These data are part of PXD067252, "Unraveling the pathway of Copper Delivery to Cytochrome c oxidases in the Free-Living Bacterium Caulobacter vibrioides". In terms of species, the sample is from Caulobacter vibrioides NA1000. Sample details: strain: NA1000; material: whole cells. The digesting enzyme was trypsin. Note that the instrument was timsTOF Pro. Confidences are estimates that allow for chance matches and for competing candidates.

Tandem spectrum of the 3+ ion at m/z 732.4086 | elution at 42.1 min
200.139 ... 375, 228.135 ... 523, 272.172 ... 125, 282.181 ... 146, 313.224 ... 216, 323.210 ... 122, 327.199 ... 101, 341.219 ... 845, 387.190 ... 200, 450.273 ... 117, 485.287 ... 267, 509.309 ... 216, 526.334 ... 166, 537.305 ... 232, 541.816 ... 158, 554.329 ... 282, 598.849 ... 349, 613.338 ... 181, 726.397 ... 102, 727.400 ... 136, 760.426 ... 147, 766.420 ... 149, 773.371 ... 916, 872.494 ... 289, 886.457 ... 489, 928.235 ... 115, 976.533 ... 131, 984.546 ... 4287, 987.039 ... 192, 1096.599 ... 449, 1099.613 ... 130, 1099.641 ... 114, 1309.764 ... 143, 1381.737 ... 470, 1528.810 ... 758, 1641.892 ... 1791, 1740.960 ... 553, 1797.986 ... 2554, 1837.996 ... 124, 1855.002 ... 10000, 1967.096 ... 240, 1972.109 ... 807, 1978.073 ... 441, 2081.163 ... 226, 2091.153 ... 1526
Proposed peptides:
1. NILGGVIFREPIIC(cam)QNVPR	99%
Modified residues: carbamidomethylation on C14
Calculated mass: 2194.2045 Da
Matched intensity: 83%
Bond coverage: 15 of 18
Measured neutral mass: 2194.204 Da
Matched peaks: 200.139 [a2], 228.135 [b2], 272.172 [y2], 313.224 [a3], 323.210 [b3-H2O], 341.219 [b3], 387.190 [y6^2], 485.287 [y4], 526.334 [a6], 537.305 [b6-NH3], 554.329 [b6], 598.849 [b11^2], 613.338 [y5], 773.371 [y6], 886.457 [y7], 984.546 [y17^2], 1096.599 [y9], 1309.764 [b12], 1381.737 [y11], 1528.810 [y12], 1641.892 [y13], 1740.960 [y14], 1797.986 [y15], 1855.002 [y16], 2081.163 [y18]